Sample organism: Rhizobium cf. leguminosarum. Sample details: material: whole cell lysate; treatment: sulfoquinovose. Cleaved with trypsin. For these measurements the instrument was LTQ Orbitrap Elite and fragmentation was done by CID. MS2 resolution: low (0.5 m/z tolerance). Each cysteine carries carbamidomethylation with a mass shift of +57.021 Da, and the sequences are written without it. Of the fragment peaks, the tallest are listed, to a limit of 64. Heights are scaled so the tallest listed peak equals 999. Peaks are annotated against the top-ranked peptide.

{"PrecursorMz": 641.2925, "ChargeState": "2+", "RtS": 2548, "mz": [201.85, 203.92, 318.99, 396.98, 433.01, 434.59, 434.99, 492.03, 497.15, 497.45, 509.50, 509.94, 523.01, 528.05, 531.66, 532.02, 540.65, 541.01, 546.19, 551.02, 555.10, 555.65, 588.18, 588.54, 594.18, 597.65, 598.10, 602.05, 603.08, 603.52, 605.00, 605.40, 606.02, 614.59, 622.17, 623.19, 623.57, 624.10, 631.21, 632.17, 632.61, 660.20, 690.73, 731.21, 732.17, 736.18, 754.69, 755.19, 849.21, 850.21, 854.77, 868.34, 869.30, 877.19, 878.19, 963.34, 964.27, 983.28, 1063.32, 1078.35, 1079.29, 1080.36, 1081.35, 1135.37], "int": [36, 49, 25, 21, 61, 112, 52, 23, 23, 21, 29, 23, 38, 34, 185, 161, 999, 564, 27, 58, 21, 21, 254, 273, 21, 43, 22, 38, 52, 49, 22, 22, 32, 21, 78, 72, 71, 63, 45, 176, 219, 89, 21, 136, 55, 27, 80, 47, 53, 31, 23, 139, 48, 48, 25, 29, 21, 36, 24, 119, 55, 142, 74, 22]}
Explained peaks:
203.92 y2 +GK
318.99 y3 +D
433.01 y4 +N
546.19 y5 +I
660.20 y6 +N
731.21 y7 +A
868.34 y8 +H
434.59 y8 2+
983.28 y9 +D
1080.36 y10 +P
540.65 y10 2+
597.65 y11 2+ +N
551.02 b5
622.17 b6 +A
736.18 b7 +N
849.21 b8 +I
963.34 b9 +N
1078.35 b10 +D
1135.37 b11 +G
528.05 y5-H2O
1063.32 y10-NH3
531.66 y10-H2O 2+
588.54 y11-H2O 2+
396.98 b4-NH3
605.00 b6-NH3
523.01 a5
594.18 a6
632.17 p-H2O 2+
732.17 y7 isotope
869.30 y8 isotope
964.27 b9 isotope
1079.29 b10 isotope
1081.35 y10 isotope
Interpretation: SNPDHANINDGK
ID confidence: 99%
Modifications: none
Molecular formula: C51H80N18O21
Mass error: -3.2 ppm
Intensity explained: 60%
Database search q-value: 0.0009
Source protein: Large ribosomal subunit protein uL2 (rplB, B5ZYT8)
Position in protein: 197-208
Precursor neutral mass: 1280.570 Da